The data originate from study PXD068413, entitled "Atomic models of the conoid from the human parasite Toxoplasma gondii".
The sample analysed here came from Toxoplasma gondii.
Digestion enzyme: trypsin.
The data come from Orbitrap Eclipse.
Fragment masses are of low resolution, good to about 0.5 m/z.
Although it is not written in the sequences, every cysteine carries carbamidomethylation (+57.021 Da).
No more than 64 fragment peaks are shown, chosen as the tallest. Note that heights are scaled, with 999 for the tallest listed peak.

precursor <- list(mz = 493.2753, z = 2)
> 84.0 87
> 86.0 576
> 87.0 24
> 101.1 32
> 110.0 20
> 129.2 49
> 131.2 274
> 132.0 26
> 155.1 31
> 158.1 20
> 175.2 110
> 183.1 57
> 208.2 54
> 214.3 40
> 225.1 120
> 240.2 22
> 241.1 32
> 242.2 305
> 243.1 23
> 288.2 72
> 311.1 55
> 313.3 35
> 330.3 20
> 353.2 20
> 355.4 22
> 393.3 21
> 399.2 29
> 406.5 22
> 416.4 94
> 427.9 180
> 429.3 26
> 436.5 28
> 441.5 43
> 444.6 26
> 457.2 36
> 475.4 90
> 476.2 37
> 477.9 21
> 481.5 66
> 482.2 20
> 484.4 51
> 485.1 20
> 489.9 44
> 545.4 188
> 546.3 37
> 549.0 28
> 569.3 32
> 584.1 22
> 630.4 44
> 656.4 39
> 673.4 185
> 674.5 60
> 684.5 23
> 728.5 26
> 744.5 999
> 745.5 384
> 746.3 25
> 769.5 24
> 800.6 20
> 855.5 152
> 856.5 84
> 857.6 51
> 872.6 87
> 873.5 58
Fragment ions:
ion	m/z
y1 +R	175.2
y2 +L	288.2
y3 +Q	416.4
y4 +E	545.4
y5 +Q	673.4
y6 +A	744.5
y7 +Q	872.6
b2 +LQ	242.2
b3 +A	313.3
y5-NH3	656.4
y7-NH3	855.5
y7-H2O^2+	427.9
b2-NH3	225.1
a2	214.3
parent-H2O^2+	484.4
y4 isotope	546.3
y5 isotope	674.5
y6 isotope	745.5
y7-NH3 isotope	856.5
y7 isotope	873.5
Best hit: LQAQEQLR
Confidence: high
Mods: none; Formula: C41H72N14O14; Intensity explained: 59%; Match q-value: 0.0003; From protein: EF hand domain-containing protein (TGME49_227800, S8GFP6); Residues: 795-802; Measured neutral mass: 984.536 Da; Residues the ladder does not order: none